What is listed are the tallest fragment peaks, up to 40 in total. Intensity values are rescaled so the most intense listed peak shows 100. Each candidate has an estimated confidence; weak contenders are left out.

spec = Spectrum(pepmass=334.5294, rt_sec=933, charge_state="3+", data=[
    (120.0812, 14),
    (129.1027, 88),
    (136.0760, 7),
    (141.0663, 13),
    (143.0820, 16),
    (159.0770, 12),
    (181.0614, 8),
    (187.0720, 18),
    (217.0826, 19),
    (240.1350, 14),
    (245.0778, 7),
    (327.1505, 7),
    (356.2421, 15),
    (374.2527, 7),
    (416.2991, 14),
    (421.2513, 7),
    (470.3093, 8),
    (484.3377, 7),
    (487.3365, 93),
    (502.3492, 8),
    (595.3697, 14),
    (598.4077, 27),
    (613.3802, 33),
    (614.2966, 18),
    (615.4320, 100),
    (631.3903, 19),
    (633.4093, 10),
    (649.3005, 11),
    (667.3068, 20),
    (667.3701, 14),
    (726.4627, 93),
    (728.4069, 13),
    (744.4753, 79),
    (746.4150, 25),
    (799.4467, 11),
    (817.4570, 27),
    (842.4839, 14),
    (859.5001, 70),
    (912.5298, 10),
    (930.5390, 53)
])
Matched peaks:
m/z 143.08: b2
m/z 159.08: internal AD-28
m/z 187.07: internal AD
m/z 217.08: internal DE-28
m/z 245.08: internal DE
m/z 356.24: internal KAR
m/z 416.30: y3
m/z 421.25: y7-18^2
m/z 470.31: y4-17
m/z 484.34: internal KARK
m/z 487.34: y4
m/z 598.41: y5-17
m/z 615.43: y5
m/z 726.46: y6-18
m/z 744.48: y6
m/z 859.50: y7
m/z 912.53: y8-18
m/z 930.54: y8
Rank 1: AADEKARKL
ID confidence: 99%
Other candidates: -
PTMs: none; Chemical formula: C42H76N14O14; Mass error: -0.2 ppm; Explained intensity: 62%; Source protein: Serine/threonine-protein kinase Nek11 (NEK11, Q8NG66); Precursor neutral mass: 1000.566 Da; Residues whose order the peaks leave open: R7-L9

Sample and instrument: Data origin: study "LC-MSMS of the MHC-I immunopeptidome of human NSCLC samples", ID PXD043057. Taxonomy: Homo sapiens. Recorded for this sample: material: lung tumor tissue; clinical group: non-small cell lung carcinoma; extract: MHC class I immunoprecipitation (W6/32), eluted peptides. The spectra come from peptides that were not subjected to protease digestion. Instrument = orbitrap.